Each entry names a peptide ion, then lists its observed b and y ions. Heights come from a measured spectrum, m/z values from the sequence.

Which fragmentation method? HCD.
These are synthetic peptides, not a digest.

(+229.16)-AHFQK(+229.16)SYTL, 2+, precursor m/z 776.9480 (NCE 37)
301.207/100 b_1
438.266/77 b_2
535.829/54 b_5(2+)
579.345/63 b_6(2+)
585.335/42 b_3
626.848/19 y_8(2+)
660.877/54 b_7(2+)
711.401/31 b_8(2+)
713.393/49 b_4
840.503/32 y_5
968.561/28 y_6
1115.630/44 y_7
1252.689/31 y_8

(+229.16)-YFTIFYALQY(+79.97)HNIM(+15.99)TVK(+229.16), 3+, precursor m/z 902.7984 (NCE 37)
376.276/100 y_1
393.234/30 b_1
475.344/28 y_2
540.302/16 b_2
544.310/7 y_7(2+)
576.392/40 y_3
641.350/42 b_3
723.427/9 y_4
754.434/58 b_4
836.511/13 y_5
901.502/74 b_5
935.942/10 b_12(2+)
950.554/13 y_6
1064.565/33 b_6
1135.603/39 b_7
1248.687/17 b_8

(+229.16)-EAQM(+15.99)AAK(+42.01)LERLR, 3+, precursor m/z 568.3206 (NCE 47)
175.119/100 y_1
222.656/47 y_3(2+)
287.177/4 y_4(2+)
288.203/27 y_2
343.719/6 y_5(2+)
359.213/50 b_1
428.772/7 y_6(2+)
430.250/59 b_2
444.304/11 y_3
464.290/11 y_7(2+)
499.809/20 y_8(2+)
558.308/71 b_3
573.347/5 y_4
686.431/6 y_5
776.381/2 b_5
847.418/1 b_6
856.536/4 y_6
927.573/4 y_7
998.611/2 y_8

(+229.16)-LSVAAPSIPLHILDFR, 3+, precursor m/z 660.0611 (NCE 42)
175.119/11 y_1
322.187/100 y_2
343.254/11 b_1
400.724/13 y_6(2+)
430.286/18 b_2
437.214/4 y_3
505.793/1 y_8(2+)
529.355/31 b_3
550.298/13 y_4
600.392/72 b_4
663.382/19 y_5
671.429/74 b_5
768.482/4 b_6
800.441/17 y_6
855.514/23 b_7
913.525/6 y_7
968.598/6 b_8
1010.578/29 y_8
1210.694/1 y_10
1307.747/1 y_11

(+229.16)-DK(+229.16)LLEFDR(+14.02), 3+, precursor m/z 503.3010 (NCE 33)
189.135/100 y_1
304.162/2 y_2
345.197/15 b_1
351.731/14 b_2(2+)
408.273/15 b_3(2+)
451.230/13 y_3
464.815/17 b_4(2+)
529.337/31 b_5(2+)
580.273/6 y_4
582.353/15 y_7(2+)
602.871/8 b_6(2+)
660.384/81 b_7(2+)
693.357/5 y_5
806.441/5 y_6

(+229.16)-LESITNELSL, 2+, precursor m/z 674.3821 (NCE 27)
132.102/5 y_1
219.134/55 y_2
332.218/8 y_3
343.254/1 b_1
472.297/4 b_2
559.329/5 b_3
575.304/1 y_5
672.413/43 b_4
773.461/42 b_5
887.504/27 b_6
1016.546/100 b_7
1129.630/38 b_8
1216.662/2 b_9

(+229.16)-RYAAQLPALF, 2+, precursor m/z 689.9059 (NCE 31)
166.086/4 y_1
279.170/12 y_2
386.271/1 b_1
410.237/15 b_5(2+)
447.260/16 y_4
466.779/29 b_6(2+)
515.306/29 b_7(2+)
550.824/100 b_8(2+)
560.344/3 y_5
607.366/43 b_9(2+)
620.372/2 b_3
691.409/3 b_4
819.467/19 b_5
932.552/40 b_6
1100.641/23 b_8
1213.725/3 b_9

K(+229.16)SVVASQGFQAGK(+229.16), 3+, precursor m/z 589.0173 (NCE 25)
316.700/12 y_4(2+)
322.221/10 b_4(2+)
357.739/16 b_5(2+)
376.276/17 y_1
390.234/7 y_5(2+)
401.255/8 b_6(2+)
433.297/100 y_2
445.297/2 b_2
465.285/9 b_7(2+)
482.774/7 y_7(2+)
493.795/56 b_8(2+)
504.334/96 y_3
526.290/7 y_8(2+)
567.329/34 b_9(2+)
631.359/14 b_10(2+)
632.393/60 y_4
643.434/33 b_4
666.877/44 b_11(2+)
714.471/34 b_5
779.461/20 y_5
801.503/17 b_6
836.483/49 y_6
929.562/16 b_7
964.541/7 y_7
986.583/15 b_8
1051.573/5 y_8
1133.652/12 b_9